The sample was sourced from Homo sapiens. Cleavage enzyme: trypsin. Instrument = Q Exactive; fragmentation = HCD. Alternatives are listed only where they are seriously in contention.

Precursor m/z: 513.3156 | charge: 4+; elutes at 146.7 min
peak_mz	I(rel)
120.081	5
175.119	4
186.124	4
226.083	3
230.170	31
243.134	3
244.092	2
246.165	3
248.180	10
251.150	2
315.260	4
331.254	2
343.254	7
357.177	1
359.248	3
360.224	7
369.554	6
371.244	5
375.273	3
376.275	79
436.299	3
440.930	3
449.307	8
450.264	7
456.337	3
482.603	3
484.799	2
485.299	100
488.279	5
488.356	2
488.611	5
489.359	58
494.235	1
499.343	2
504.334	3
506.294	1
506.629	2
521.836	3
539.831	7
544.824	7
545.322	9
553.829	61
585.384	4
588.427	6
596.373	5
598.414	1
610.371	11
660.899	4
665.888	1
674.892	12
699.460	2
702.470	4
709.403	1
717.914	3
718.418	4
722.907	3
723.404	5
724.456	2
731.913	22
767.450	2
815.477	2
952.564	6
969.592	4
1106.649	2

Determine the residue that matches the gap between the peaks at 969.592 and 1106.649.
The interval measures 137.057 and matches histidine (H), residue mass 137.059.

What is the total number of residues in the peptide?
Its length is 13 residues.

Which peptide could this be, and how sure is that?
[TMT6plex]-IIERLDHLENVIK[TMT6plex] (0.99)

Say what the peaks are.
- 226.083: int. EN-H2O
- 230.170: intact tag
- 243.134: int. IE
- 244.092: int. EN
- 251.150: int. HL
- 315.260: a1
- 343.254: b1
- 357.177: int. LEN
- 359.248: y1-NH3
- 369.554: b7³⁺
- 371.244: b4²⁺
- 376.275: y1
- 450.264: b9³⁺
- 456.337: b2
- 485.299: b6²⁺
- 488.279: b10³⁺
- 488.611: b10³⁺ isotope
- 489.359: y2
- 494.235: int. HLEN
- 544.824: b7-H2O²⁺
- 545.322: b7-H2O²⁺ isotope
- 553.829: b7²⁺
- 585.384: b3
- 588.427: y3
- 610.371: b8²⁺
- 665.888: b9-H2O²⁺
- 674.892: b9²⁺
- 702.470: y4
- 722.907: b10-H2O²⁺
- 723.404: b10-NH3²⁺
- 724.456: b4-NH3
- 731.913: b10²⁺
- 952.564: b6-NH3
- 969.592: b6
- 1106.649: b7

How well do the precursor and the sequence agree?
Theory gives m/z 513.3161; the error is then -0.9 ppm.

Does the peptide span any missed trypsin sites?
Yes, 1: after R4.

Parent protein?
Polypeptide N-acetylgalactosaminyltransferase 18 (GALNT18, Q6P9A2), residues 62 to 74.